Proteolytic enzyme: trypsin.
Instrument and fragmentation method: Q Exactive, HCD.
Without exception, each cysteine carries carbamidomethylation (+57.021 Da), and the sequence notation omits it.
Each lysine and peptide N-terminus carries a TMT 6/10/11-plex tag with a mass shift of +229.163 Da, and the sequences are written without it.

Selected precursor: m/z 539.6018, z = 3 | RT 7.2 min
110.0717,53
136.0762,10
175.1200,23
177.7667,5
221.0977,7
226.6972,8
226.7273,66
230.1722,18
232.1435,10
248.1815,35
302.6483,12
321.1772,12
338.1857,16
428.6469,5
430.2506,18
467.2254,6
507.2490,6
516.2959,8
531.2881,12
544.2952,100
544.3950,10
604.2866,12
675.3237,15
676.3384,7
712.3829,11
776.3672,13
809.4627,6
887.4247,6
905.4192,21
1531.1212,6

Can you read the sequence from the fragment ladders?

Precursor m/z 539.6018, charge 3+, neutral mass 1615.784 Da.

y ladder, read from the C-terminal end, beginning with water plus a proton (19.018):
y1 175.1200: +156.1022 = R
y2 338.1857: +163.0657 = Y
y3 467.2254: +129.0397 = E
y4 604.2866: +137.0612 = H
y5 675.3237: +71.0371 = A
y6 776.3672: +101.0435 = T
y7 905.4192: +129.0520 = E
From the end of the y ladder to the whole peptide (MH+): 711.37 = an unresolved gap

Beginning at a proton (1.007), read the b ions from the N-terminus:
b2 430.2506: +429.2433 = a gap, perhaps A + E, after taking off the terminal +229.16
b3 544.2952: +114.0446 = N
b5 712.3829: +168.0877 = a gap, perhaps A + P

Reading, N- to C-terminus: {429.2433}N{168.0877}ETAHEYR (unresolved stretches are given as masses).

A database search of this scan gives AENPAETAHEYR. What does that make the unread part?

[TMT6plex]-AE weighs 429.243, for the gap of 429.2433.
PA weighs 168.090, for the gap of 168.0877.
The whole peptide comes to 1615.779 Da, against 1615.784 measured.

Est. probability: 90%
Fragment ions:
  110.07 immonium H
  136.08 immonium Y
  175.12 y1
  230.17 whole tag
  302.65 y4^2
  338.19 y2
  430.25 b2
  467.23 y3
  516.30 a3
  544.30 b3
  604.29 y4
  675.32 y5
  676.34 y5 iso1
  712.38 b5
  776.37 y6
  905.42 y7